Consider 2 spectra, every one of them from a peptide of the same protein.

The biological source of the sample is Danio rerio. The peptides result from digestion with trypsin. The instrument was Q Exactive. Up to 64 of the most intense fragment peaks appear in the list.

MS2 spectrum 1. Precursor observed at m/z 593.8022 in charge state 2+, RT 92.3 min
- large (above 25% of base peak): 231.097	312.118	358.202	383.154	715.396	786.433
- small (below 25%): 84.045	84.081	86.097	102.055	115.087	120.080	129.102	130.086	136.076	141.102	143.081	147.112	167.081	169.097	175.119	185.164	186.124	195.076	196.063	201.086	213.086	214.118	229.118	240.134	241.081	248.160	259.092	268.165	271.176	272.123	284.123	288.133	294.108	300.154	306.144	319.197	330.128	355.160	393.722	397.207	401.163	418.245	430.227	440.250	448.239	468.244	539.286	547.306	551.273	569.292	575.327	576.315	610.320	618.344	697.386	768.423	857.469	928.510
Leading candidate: EEAAAPAVEATK, probability 99%
What each peak is: {"147.11": "y1", "248.16": "y2", "319.20": "y3", "448.24": "y4", "547.31": "y5", "618.34": "y6", "715.40": "y7", "358.20": "y7++", "786.43": "y8", "393.72": "y8++", "857.47": "y9", "928.51": "y10", "259.09": "b2", "330.13": "b3", "401.16": "b4", "129.10": "y1-H2O", "130.09": "y1-NH3", "430.23": "y4-H2O", "697.39": "y7-H2O", "768.42": "y8-H2O", "241.08": "b2-H2O", "312.12": "b3-H2O", "383.15": "b4-H2O", "102.06": "a1", "231.10": "a2", "115.09": "int(AA-CO)", "141.10": "int(AP-CO)", "143.08": "int(AA)", "169.10": "int(AP)", "201.09": "int(EA)", "214.12": "int(AAA)", "229.12": "int(VE)", "240.13": "int(AAP)", "268.17": "int(PAV)", "272.12": "int(EAA)", "300.15": "int(AVE)", "397.21": "int(PAVE)", "468.24": "int(PAVEA)", "569.29": "int(PAVEAT)", "84.05": "immonium E-H2O", "84.08": "immonium K-NH3"}

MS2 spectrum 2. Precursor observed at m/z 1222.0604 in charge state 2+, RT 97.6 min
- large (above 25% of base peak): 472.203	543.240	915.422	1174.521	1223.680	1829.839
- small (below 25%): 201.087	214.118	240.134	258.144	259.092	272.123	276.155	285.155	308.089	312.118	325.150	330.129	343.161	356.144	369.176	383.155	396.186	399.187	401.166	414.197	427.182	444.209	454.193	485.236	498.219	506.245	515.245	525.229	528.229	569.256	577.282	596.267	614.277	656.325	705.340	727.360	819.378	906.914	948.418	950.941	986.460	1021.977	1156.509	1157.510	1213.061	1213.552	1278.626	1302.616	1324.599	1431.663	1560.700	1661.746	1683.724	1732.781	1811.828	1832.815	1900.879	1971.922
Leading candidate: EEAAAAAPATEEKPEENGAATEEK, probability 99%
What each peak is: {"276.16": "y2", "506.25": "y4", "577.28": "y5", "705.34": "y7", "819.38": "y8", "948.42": "y9", "1174.52": "y11", "1302.62": "y12", "1431.66": "y13", "1560.70": "y14", "1661.75": "y15", "1732.78": "y16", "1829.84": "y17", "915.42": "y17++", "1900.88": "y18", "950.94": "y18++", "1971.92": "y19", "986.46": "y19++", "1021.98": "y20++", "259.09": "b2", "330.13": "b3", "401.17": "b4", "472.20": "b5", "543.24": "b6", "614.28": "b7", "258.14": "y2-H2O", "1156.51": "y11-H2O", "1811.83": "y17-H2O", "906.91": "y17-NH3++", "312.12": "b3-H2O", "383.16": "b4-H2O", "454.19": "b5-H2O", "525.23": "b6-H2O", "596.27": "b7-H2O", "444.21": "a5", "515.25": "a6", "1213.06": "prec-H2O++", "1213.55": "prec-NH3++", "201.09": "int(EA)", "214.12": "int(AAA)", "240.13": "int(AAP)", "272.12": "int(EAA)", "285.16": "int(AAAA)", "343.16": "int(EAAA)", "356.14": "int(PEE)", "399.19": "int(PATE)", "528.23": "int(PATEE)", "656.33": "int(PATEEK)", "1157.51": "y11-H2O 13C"}

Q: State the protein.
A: MARCKS-related protein 1-B (marcksl1b, Q6NWH2).

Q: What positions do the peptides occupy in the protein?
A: EEAAAAAPATEEKPEENGAATEEK (122-145), EEAAAPAVEATK (180-191).

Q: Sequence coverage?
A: 17% coverage, from 36 of 207 residues.